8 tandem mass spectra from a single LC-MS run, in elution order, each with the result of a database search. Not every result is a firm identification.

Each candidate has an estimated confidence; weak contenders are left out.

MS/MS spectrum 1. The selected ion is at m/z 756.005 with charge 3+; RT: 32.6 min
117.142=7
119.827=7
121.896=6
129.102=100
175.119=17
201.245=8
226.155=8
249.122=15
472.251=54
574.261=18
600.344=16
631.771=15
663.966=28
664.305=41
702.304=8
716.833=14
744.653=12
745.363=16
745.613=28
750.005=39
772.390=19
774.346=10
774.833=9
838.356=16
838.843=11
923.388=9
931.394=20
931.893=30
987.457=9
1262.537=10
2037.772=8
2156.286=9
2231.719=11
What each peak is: y1 175.119; y4 472.251; y5 600.344; y7 772.390; y10^2 574.261; y11 1262.537; y11^2 631.771; y13^2 716.833; y15^2 838.356; y17^2 931.394; y18^3 663.966; b6-H2O 702.304; b9-NH3 987.457; a2 249.122; p-H2O^3 750.005; int KP 226.155; y18^3 iso1 664.305; y17^2 iso1 931.893
Best hit: EFKGEENGIDC(cam)SQGDKPAER - very likely
Organism: Mus musculus | Stretches of unproven order: E1-F2, G4-E5, E6-N7, G8-I9, C11-Q13, G14-D15, P17-E19

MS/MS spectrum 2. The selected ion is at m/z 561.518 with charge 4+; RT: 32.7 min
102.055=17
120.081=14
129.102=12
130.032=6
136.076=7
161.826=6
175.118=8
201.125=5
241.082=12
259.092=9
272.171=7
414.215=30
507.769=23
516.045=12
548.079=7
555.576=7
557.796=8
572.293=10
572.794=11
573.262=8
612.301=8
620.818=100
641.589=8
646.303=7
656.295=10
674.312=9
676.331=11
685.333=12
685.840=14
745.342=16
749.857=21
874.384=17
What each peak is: y1 175.118; y2 272.171; y8^2 507.769; y9^2 572.293; y10^2 620.818; y10^3 414.215; y11^2 685.333; y12^2 749.857; b5 573.262; b6 674.312; b7 745.342; b8 874.384; y10-NH3^2 612.301; y11-H2O^2 676.331; b6-H2O 656.295; int VT 201.125; int EE-H2O 241.082; int EE 259.092; immonium E 102.055; y9^2 iso1 572.794; y11^2 iso1 685.840
Best hit: DRTEATAEEPEEREQVTPR - near certain
Organism: Mus musculus | Stretches of unproven order: D1-A5, E12-T17

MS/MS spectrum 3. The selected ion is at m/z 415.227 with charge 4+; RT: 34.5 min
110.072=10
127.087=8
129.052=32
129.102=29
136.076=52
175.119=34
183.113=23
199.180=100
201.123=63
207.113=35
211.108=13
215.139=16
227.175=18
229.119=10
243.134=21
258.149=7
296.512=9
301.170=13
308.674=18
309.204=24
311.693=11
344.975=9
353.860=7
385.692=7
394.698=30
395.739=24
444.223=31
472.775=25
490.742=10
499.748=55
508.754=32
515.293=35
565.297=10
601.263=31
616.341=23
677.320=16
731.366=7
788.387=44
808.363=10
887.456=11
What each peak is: y1 175.119; y5^2 311.693; y7^2 395.739; y8^3 296.512; y9^2 472.775; b7 601.263
Best hit: RGGGGTDLGPPAPPRPR - very likely
Organism: Mus musculus | Stretches of unproven order: R1-D7, P11-A12, P13-P16

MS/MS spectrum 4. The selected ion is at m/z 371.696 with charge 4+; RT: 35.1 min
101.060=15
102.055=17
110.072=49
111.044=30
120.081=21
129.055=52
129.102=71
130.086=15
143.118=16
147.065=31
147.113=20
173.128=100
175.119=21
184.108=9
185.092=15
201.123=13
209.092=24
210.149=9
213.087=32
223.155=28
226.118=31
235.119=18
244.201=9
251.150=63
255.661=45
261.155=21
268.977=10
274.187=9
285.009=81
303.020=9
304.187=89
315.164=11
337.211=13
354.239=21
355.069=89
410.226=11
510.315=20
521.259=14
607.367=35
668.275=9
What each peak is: y1 147.113; y2 261.155; y9^2 521.259; b2 201.123; b3 315.164; y1-H2O 129.102; y1-NH3 130.086; a2 173.128; int PNHGFD 668.275; immonium H 110.072; immonium F 120.081
Best hit: SLNKPNHGFDINK - very likely or HLPSTEPDPHVVR - long shot
Organism: Mus musculus | Stretches of unproven order: S1-L2, P5-I11

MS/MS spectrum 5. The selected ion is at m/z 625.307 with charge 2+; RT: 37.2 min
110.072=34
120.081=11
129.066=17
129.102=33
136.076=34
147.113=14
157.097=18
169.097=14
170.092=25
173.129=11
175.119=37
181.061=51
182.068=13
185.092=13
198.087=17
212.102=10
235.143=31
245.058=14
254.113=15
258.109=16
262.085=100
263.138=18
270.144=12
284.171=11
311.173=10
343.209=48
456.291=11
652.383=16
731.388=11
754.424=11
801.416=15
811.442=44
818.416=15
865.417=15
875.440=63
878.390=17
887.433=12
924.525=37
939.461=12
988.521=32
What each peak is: y1 175.119; y3 343.209; y4 456.291; y6 731.388; y7 818.416; y8 875.440; y9 988.521; b2 262.085; y7-CH4SO 754.424; y8-CH4SO 811.442; y9-CH4SO 924.525; b2-CH4SO 198.087; b2-NH3 245.058; b3-CH4SO 311.173
Best hit: NM(ox)LGSQM(ox)LPAR - near certain
Organism: Mus musculus | Stretches of unproven order: N1-M2, Q6-M7, P9-A10

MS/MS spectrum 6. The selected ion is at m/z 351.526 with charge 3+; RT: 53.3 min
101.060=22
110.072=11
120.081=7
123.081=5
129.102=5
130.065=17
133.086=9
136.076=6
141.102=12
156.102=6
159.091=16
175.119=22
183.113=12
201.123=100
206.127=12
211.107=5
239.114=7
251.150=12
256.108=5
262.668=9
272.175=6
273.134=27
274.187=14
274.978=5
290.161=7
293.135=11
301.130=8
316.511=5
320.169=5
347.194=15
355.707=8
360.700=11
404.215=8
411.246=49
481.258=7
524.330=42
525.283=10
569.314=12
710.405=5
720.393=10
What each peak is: y1 175.119; y2 274.187; y3 411.246; y3^2 206.127; y4 524.330; y4^2 262.668; y5 710.405; y5^2 355.707; y5-NH3^2 347.194; y6-NH3^2 404.215; b2-H2O 211.107; a2 201.123; int IH 251.150; int NW-CO 273.134; int NW 301.130; immonium H 110.072; immonium W 159.091
Best hit: DLNWIHVR - near certain
Organism: Mus musculus | Stretches of unproven order: D1-N3

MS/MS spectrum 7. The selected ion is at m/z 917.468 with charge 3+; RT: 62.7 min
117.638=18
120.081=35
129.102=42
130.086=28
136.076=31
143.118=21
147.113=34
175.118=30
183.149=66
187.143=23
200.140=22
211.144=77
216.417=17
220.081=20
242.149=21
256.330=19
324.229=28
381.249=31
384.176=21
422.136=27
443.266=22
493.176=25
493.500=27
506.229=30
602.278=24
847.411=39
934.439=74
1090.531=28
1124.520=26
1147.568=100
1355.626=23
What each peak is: y1 147.113; y8 847.411; y9 934.439; y11 1090.531; y12 1147.568; b10 1124.520; y1-H2O 129.102; y1-NH3 130.086; b3-H2O 422.136; b4-H2O 493.176; int IP-CO 183.149; int IP 211.144; int IPI 324.229; int PIIG 381.249; immonium Y 136.076
Best hit: EM(ox)YALTQGTIPIIGVGGVSSGQDALEK - toss-up

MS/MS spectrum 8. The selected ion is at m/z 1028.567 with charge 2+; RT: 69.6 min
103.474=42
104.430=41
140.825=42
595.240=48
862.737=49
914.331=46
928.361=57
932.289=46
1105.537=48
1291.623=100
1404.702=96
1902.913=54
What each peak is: y11 1105.537; y13 1291.623
Best hit: SLQPLLISVLSDSTASPTAR - toss-up

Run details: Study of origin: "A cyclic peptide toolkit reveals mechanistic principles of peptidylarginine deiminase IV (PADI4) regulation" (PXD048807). Organism: Mus musculus. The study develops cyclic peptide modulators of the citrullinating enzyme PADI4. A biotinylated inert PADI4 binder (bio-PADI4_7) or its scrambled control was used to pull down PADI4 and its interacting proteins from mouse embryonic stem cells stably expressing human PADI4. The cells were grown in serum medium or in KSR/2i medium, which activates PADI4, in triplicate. The proteins had been digested by trypsin. Spectra were acquired by HCD fragmentation; the instrument was Q Exactive.